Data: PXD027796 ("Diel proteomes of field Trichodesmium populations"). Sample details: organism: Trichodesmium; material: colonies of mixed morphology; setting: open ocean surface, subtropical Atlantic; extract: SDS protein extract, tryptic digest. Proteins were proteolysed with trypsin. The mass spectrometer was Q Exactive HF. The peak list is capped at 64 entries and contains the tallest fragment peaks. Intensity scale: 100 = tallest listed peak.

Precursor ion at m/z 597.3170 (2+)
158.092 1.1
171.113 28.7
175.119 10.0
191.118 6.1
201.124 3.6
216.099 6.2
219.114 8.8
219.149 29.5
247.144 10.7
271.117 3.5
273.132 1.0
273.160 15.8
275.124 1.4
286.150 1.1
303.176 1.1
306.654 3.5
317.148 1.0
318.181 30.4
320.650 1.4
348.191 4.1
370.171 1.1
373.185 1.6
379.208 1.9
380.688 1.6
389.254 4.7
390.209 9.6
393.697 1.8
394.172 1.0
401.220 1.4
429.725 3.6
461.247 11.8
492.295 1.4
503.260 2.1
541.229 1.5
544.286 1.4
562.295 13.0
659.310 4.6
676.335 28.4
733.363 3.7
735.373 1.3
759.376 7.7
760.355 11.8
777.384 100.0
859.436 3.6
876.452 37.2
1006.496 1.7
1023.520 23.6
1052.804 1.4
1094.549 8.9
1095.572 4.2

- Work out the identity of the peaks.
  175.119: y1; 303.176: y2; 390.209: y3; 461.247: y4; 562.295: y5; 676.335: y6; 777.384: y7; 876.452: y8; 1023.520: y9; 1094.549: y10; 171.113: b2; 318.181: b3; 158.092: y1-NH3; 286.150: y2-NH3; 373.185: y3-NH3; 544.286: y5-H2O; 659.310: y6-NH3; 759.376: y7-H2O; 760.355: y7-NH3; 429.725: y8-H2O 2+; 1006.496: y9-NH3; 503.260: y9-H2O 2+; 191.118: internal AF-CO; 201.124: internal VT; 216.099: internal TN; 219.114: internal AF; 219.149: internal FV-CO; 247.144: internal FV; 317.148: internal TNT; 348.191: internal FVT

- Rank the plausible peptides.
  VAFVTNTASQR
How sure: 0.99
Alternative assignments: nothing close